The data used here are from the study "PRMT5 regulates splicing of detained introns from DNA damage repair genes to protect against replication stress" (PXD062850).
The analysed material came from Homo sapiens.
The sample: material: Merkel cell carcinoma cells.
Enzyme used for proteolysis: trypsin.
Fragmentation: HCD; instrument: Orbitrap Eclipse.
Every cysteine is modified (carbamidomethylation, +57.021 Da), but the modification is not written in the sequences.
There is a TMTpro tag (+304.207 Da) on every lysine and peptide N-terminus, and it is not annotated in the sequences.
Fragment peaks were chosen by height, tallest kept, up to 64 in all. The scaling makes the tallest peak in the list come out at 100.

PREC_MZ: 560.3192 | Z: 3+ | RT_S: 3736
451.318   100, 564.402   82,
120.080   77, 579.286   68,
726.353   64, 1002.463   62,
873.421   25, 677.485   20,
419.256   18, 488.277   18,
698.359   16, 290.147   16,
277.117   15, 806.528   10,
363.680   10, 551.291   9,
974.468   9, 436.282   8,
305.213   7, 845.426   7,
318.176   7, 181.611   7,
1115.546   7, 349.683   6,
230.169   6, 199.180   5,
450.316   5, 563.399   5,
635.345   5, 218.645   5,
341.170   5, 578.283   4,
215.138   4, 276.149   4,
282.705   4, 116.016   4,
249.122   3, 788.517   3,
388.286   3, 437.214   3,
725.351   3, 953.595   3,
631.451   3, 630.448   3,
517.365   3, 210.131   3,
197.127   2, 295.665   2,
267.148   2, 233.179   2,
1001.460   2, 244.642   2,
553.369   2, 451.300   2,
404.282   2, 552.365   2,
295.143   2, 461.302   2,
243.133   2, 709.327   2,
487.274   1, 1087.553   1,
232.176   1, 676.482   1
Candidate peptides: {"NCFFEIIK": "very high"}
Chemical formula: C66[13C]14H125N13[15N]4O19S; Precursor mass error: -3.1 ppm; Matched intensity: 79%; Bond coverage: 7 of 7; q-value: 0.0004; Protein match: SURP and G-patch domain-containing protein 2 (SUGP2, Q8IX01); Position in protein: 416-423; Taxon: Homo sapiens; Neutral mass: 1677.936 Da; Order not shown by the fragments: none
What each peak is:
120.080  immonium F
215.138  int(EI-CO)
243.133  int(EI)
249.122  int(FE-CO)
267.148  int(FF-CO)
277.117  int(FE)
282.705  y2(2+)
295.143  int(FF)
305.213  intact tag
419.256  b1
451.318  y1
551.291  a2
564.402  y2
579.286  b2
677.485  y3
698.359  a3
709.327  b3-NH3
726.353  b3
788.517  y4-H2O
806.528  y4
845.426  a4
873.421  b4
953.595  y5
974.468  a5
1002.463  b5
1087.553  a6
1115.546  b6